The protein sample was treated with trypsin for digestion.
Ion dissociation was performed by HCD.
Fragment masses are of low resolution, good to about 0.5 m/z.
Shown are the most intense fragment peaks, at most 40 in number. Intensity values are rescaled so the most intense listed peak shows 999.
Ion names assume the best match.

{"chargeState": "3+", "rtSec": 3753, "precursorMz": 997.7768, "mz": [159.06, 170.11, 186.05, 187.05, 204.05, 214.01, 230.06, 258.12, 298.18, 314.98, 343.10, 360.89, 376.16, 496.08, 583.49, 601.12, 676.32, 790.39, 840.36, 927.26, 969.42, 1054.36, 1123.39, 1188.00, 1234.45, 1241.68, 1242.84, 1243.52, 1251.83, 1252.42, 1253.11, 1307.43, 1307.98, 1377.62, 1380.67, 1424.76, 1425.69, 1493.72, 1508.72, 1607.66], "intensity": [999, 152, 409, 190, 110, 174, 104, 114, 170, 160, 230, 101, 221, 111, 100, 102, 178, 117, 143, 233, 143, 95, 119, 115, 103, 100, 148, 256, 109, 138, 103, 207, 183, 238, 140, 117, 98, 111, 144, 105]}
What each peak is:
159.06: imm(W)
258.12: y2-NH3
343.10: b3-H2O
376.16: y3
601.12: b5-NH3
676.32: y5
790.39: y6
969.42: y16++
1054.36: b9
1188.00: y20++
1243.52: y21-NH3++ or y21-H2O++
1252.42: y21++
1377.62: y11
1508.72: y12
1607.66: y13
Proposed peptide: SSWQEGDTYAC[Carbamidomethyl]VVMHEALHNHYTQK
Reliability: 0.90
Mods: carbamidomethylation on C11
Formula: C129H187N37O42S2
Calculated mass: 2990.3076 Da
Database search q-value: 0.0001
Observed mass: 2990.309 Da